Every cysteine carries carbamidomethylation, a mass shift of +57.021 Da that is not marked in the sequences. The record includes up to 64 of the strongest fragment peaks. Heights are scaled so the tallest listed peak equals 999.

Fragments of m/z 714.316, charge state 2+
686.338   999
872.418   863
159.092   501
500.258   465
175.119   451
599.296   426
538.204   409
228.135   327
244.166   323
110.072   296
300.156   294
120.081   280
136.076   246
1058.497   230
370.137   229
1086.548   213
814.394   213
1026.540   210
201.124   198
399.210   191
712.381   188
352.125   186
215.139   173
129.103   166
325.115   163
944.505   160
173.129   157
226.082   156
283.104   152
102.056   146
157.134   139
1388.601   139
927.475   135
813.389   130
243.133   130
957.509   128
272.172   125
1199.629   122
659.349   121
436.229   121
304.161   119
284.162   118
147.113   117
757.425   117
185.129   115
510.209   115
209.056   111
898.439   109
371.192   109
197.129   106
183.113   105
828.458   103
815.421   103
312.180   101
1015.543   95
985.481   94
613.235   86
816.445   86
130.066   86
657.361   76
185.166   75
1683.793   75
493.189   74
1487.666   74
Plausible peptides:
1) [Gln->pyro-Glu]-QNGSWWWTSHR [99%]
PTMs: cyclisation to pyroglutamate on the N-terminus
Calculated mass: 1426.6167 Da
Bonds covered: 9 of 10
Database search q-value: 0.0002
Protein: Murein DD-endopeptidase MepH (mepH, A0ABY3Z6I6)
Protein's organism: Streptomyces rimosus
Observed mass: 1426.617 Da
Order not fixed by the main ion series: Q1-N2
Fragment matches: y1 at 175.119; y2 at 312.180; y3 at 399.210; y4 at 500.258; y5 at 686.338; y6 at 872.418; y7 at 1058.497; b2 at 226.082; b3 at 283.104; b4 at 370.137; b2-NH3 at 209.056; b4-H2O at 352.125; b5-H2O at 538.204; immonium H at 110.072; immonium W at 159.092

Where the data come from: The analysed material came from Streptomyces rimosus subsp. rimosus. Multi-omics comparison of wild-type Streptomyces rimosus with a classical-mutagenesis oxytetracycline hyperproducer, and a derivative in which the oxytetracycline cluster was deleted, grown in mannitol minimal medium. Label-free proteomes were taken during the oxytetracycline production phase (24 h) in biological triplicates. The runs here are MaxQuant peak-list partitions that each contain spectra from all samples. Sample details: material: cells. Protein digestion was performed with trypsin. What were the spectra measured on? Q Exactive HF. Fragment m/z values are singly charged equivalents where a charge could be assigned, and as recorded otherwise.